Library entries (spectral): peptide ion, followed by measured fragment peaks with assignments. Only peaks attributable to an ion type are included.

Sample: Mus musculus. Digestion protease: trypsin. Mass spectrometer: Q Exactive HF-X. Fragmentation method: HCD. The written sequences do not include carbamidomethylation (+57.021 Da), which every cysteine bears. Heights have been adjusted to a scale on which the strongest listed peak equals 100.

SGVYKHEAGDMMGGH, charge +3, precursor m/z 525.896
156.077  100 "y1"
110.072  90 "H immonium"
136.076  57 "Y immonium"
270.121  52 "y3"
666.775  47 "y12^2"
704.247  45 "y7"
244.129  40 "b3"
521.197  36 "y10^2"
775.285  32 "y8"
145.061  32 "b2"
401.162  31 "y4"
522.740  30 "b10^2"
102.055  30 "E immonium"
436.718  27 "b8^2"
532.204  26 "y5"
904.329  24 "y9"
654.332  24 "b6-H2O"
104.053  22 "M immonium"
226.119  22 "b3-H2O"
213.098  22 "y2"
392.197  21 "b7-H2O^2"
1041.382  20 "y10"
Confidence: 0.99

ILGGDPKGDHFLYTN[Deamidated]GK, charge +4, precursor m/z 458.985
120.081  100 "F immonium"
136.076  51 "Y immonium"
199.181  49 "a2"
204.135  39 "y2"
129.102  33 "y1-H2O"
583.272  24 "y5"
110.072  22 "H immonium"
696.357  20 "y6"
420.207  19 "y4"
227.176  19 "b2"
343.161  18 "internal LGGD"
319.161  16 "y3"
536.255  15 "y15^3"
689.344  14 "y12^2"
147.113  11 "y1"
640.817  9 "y11^2"
233.165  9 "internal FL-CO"
171.113  9 "internal LG"
576.771  9 "y10^2"
535.259  9 "internal PKGDH"
843.425  8 "y7"
130.086  8 "y1-NH3"
803.878  7 "y15^2"
186.124  6 "y2-H2O"
574.283  6 "y16^3+i"
573.949  5 "y16^3"
226.156  5 "internal PK"
565.262  5 "y5-H2O"
680.341  5 "y12-H2O^2"
682.331  5 "internal PKGDHF"
261.159  5 "internal FL"
Confidence: 0.99